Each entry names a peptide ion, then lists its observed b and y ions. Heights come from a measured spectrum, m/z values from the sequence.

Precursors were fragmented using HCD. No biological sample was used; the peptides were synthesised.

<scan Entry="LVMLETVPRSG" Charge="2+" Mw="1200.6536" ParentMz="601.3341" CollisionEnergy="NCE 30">
<peak_mz>745.384 213.160 989.508 858.468 616.341 416.225 344.200 515.294 457.284 495.258 1088.577 319.172 586.327 373.196 429.738 687.375</peak_mz>
<h>100 90 82 69 68 64 39 21 6 4 4 3 3 2 2 2</h>
<ion>"y7" "b2" "y9" "y8" "y6" "y4" "b3" "y5" "b4" "y9 2+" "y10" "y3" "b5" "y7 2+" "y8 2+" "b6"</ion>
</scan>

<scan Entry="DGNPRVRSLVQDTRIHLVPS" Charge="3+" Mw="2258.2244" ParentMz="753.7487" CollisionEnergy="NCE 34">
<peak_mz>203.103 669.350 922.547 611.836 1029.072 398.215 979.538 302.171 797.924 860.497 922.996 1037.574 173.056 287.099 441.731 540.253 1165.632</peak_mz>
<h>100 49 23 16 7 6 6 4 3 3 3 3 2 2 2 2 2</h>
<ion>"y2" "b12 2+" "y8" "b11 2+" "b18 2+" "b7 2+" "b17 2+" "y3" "b14 2+" "y15 2+" "b16 2+" "y9" "b2" "b3" "b8 2+" "b5" "y10"</ion>
</scan>

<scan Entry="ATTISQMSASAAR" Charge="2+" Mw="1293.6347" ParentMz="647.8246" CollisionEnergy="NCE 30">
<peak_mz>908.425 693.335 562.294 821.393 1021.510 1122.557 475.262 404.225 175.119 274.140 173.092 246.156 317.193 387.224 454.716 474.256 511.258</peak_mz>
<h>100 36 33 26 17 10 9 8 7 6 4 4 3 3 2 2 1</h>
<ion>"y9" "y7" "y6" "y8" "y10" "y11" "y5" "y4" "y1" "b3" "b2" "y2" "y3" "b4" "y9 2+" "b5" "y10 2+"</ion>
</scan>

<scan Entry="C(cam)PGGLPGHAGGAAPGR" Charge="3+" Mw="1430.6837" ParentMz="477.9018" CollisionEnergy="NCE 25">
<peak_mz>474.244 587.807 585.310 656.347 388.679 636.334 424.198 559.297 639.292 397.207 400.230 329.193 452.708 528.289 175.119 258.091 315.112 485.218 530.786</peak_mz>
<h>100 86 49 39 37 22 18 15 13 11 11 10 10 10 5 4 4 4 4</h>
<ion>"y11 2+" "y14 2+" "y7" "y8" "b8 2+" "y15 2+" "b9 2+" "y13 2+" "b7" "y9 2+" "y4" "y3" "b10 2+" "y6" "y1" "b2" "b3" "b5" "y12 2+"</ion>
</scan>